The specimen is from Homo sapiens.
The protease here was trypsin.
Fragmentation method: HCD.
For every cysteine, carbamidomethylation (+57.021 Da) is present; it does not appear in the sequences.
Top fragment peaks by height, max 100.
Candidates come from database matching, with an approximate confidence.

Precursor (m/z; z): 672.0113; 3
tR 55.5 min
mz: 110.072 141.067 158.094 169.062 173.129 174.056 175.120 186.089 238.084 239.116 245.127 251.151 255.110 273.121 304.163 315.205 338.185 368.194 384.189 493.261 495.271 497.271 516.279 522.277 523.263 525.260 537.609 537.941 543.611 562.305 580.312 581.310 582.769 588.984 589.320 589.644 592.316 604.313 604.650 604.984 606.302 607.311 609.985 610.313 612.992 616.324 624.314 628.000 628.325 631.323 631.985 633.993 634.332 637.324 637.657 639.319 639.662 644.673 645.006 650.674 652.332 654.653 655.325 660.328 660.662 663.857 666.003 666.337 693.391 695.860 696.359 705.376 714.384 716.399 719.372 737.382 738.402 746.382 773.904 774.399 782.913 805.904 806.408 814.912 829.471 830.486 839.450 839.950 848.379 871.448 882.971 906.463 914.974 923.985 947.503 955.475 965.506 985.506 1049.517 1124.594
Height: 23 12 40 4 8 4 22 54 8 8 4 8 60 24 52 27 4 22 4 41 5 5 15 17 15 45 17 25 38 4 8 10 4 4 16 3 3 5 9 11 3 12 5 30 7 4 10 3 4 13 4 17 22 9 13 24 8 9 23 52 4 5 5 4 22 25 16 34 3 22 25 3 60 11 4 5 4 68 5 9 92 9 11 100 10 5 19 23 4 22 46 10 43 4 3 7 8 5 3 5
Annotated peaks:
y13++: 814.912
b14-NH3++: 782.913
y12++: 746.382
y12-CH4SO++: 714.384
b3-H2O: 255.110
b2: 186.089
precursor-CH4SO+++: 650.674
y2: 304.163
y15-CH4SO++: 882.971
y8++: 525.260
y15++: 914.974
y8-CH4SO++: 493.261
a2: 158.094
precursor-NH3+++: 666.337
y15+++: 610.313
y11++ iso1: 696.359
y11-CH4SO++: 663.857
b3: 273.121
y10++: 639.319
y14-CH4SO++ iso1: 839.950
imm(H): 110.072
b4-H2O: 368.194
y1: 175.120
y16+++ iso1: 634.332
y14++: 871.448
y11++: 695.860
y14-CH4SO++: 839.450
y16+++: 633.993
precursor-H2O+++: 666.003
b5: 523.263
b12-NH3++: 631.323
y13-NH3++: 806.408
y15-NH3++: 906.463
b6: 624.314
y14+++: 581.310
y13-H2O++: 805.904
internal-IH: 251.151
b9: 965.506
internal-HT: 239.116
a5: 495.271
y8-CH4SO: 985.506
b7: 737.382
b2-NH3: 169.062
internal-SIH: 338.185
y9++: 582.769
a3: 245.127
y8: 1049.517
b9-H2O: 947.503
b6-H2O: 606.302
Top hit: NASIHTLLDALERM[+15.9949]EER (secure)
Modified residues: oxidation on M14; Chemical formula: C83H140N26O30S; Theoretical neutral mass: 2012.9949 Da; Matched intensity: 74%; Cleavages seen: 11 of 16; Source protein: Tumor necrosis factor receptor superfamily member 10A (TNFRSF10A, O00220); Position in protein: 422-438; Species: Homo sapiens; Measured neutral mass: 2013.012 Da; Residues the ladder does not order: A10-E15